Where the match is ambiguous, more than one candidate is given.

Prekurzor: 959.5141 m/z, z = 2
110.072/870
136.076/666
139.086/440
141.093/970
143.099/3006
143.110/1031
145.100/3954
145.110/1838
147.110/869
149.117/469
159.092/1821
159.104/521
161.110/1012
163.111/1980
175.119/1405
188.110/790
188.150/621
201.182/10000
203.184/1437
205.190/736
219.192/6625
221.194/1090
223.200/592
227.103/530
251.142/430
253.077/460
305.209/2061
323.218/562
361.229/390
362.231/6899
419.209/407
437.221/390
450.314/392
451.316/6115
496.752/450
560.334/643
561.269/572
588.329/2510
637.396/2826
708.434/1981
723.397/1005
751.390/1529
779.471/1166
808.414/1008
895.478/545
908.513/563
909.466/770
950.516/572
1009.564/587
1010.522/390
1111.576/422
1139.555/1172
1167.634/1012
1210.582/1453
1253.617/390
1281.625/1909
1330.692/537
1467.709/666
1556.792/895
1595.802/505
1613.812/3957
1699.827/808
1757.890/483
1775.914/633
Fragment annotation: y1+ = 451.316 | y2+ = 637.396 | y3+ = 708.434 | y4+ = 779.471 | y5+ = 908.513 | y6+ = 1009.564 | y8+ = 1167.634 | y9+ = 1330.692 | y11+ = 1556.792 | b1+ = 362.231 | b3+ = 588.329 | b4+ = 751.390 | b5+ = 808.414 | b6+ = 909.466 | b7+ = 1010.522 | b8+ = 1139.555 | b9+ = 1210.582 | b10+ = 1281.625 | b11+ = 1467.709 | a3+ = 560.334 | a4+ = 723.397 | prec-H2O++ = 950.516 | int. PE = 227.103 | Y immonium = 136.076 | W immonium = 159.092
Rank 1: (itraq8)-GPEYGTTEAAWK(itraq8)
Confidence in the match: 99%
Other contenders: none in contention
Calculated monoisotopic mass: 1917.0094 Da
Backbone bonds with an ion: 10 of 11
Protein match: Protein kinase C and casein kinase substrate in neurons protein 2 (C7M84_007727, A0A3R7M5X2)
Location: 72-83
Species: Penaeus vannamei
Residues whose order the peaks leave open: P2-E3

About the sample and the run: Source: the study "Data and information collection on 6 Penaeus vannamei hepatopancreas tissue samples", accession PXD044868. This one is from Penaeus vannamei. The protease here was trypsin. Instrument | Q Exactive HF.